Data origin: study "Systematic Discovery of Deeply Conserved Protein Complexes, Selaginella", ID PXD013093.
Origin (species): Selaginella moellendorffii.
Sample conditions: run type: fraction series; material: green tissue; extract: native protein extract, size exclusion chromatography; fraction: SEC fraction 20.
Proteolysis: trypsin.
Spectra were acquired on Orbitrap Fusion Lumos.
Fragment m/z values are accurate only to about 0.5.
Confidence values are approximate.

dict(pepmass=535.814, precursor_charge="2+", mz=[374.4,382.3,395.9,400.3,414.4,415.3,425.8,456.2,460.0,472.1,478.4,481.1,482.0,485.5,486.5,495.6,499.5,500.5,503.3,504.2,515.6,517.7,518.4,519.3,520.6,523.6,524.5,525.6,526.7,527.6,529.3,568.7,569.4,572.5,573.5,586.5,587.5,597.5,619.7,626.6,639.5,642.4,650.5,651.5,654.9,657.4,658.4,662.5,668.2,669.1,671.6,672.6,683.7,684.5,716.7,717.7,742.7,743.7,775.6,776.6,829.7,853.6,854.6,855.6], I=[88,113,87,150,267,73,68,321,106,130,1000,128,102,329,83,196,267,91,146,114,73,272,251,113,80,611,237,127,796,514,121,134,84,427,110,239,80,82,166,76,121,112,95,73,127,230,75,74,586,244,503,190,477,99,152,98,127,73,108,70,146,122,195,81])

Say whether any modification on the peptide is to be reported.
Negative.

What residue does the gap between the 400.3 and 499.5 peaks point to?
The difference is 99.2, which corresponds to valine (V), residue mass 99.1.

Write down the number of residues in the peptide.
Number of residues: 12.

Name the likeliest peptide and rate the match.
GALSAVSAPVAK - 99%

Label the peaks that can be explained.
| m/z | ion |
|---|---|
| 382.3 | b(5)-H2O |
| 400.3 | b(5) |
| 414.4 | y(4) |
| 472.1 | y(10)^2 |
| 485.5 | y(5) |
| 486.5 | y(5) 13C |
| 499.5 | b(6) |
| 500.5 | b(6) 13C |
| 526.7 | parent-H2O^2 |
| 572.5 | y(6) |
| 573.5 | y(6) 13C |
| 586.5 | b(7) |
| 587.5 | b(7) 13C |
| 639.5 | b(8)-H2O |
| 671.6 | y(7) |
| 672.6 | y(7) 13C |
| 742.7 | y(8) |
| 743.7 | y(8) 13C |
| 829.7 | y(9) |
| 853.6 | b(10) |

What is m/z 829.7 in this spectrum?
m/z 829.7 is labelled y(9), which refers to the last 9 residues (SAVSAPVAK), charge 1+.

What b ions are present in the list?
b5, b6, b7 and b10.

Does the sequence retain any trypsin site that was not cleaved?
No missed cleavages.